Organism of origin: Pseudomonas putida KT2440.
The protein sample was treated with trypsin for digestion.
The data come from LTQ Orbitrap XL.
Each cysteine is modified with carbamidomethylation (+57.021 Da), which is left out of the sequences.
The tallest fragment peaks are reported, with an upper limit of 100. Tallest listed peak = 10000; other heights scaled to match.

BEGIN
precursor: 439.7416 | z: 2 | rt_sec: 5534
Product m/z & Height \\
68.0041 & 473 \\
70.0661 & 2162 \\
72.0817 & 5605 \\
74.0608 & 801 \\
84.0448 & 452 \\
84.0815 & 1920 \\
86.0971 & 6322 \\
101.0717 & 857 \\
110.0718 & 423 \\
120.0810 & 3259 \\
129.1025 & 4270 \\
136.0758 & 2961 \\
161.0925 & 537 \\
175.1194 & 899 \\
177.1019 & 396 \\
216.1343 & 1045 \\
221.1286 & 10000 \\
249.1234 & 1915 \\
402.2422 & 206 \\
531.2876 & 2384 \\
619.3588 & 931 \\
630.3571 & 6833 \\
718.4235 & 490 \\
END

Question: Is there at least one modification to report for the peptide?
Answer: No modification to report.

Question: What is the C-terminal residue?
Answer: Arginine, i.e. R.

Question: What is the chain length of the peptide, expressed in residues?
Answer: The peptide is 7 residues long.

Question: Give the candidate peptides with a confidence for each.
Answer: TFVENLR
Probability correct: 95%

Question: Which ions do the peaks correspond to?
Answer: immonium V = 72.08, a1 = 74.06, immonium E-H2O = 84.04, immonium L/I = 86.10, immonium F = 120.08, y1 = 175.12, a2 = 221.13, b2 = 249.12, y3 = 402.24, y4 = 531.29, y5 = 630.36

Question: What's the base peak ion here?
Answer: The signal at m/z 221.1286 is annotated a2: the first 2 residues (TF), charge 1+, minus CO.

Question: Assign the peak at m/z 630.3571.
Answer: The peak at m/z 630.3571 comes from y5, that is, the last 5 residues (VENLR), charge 1+.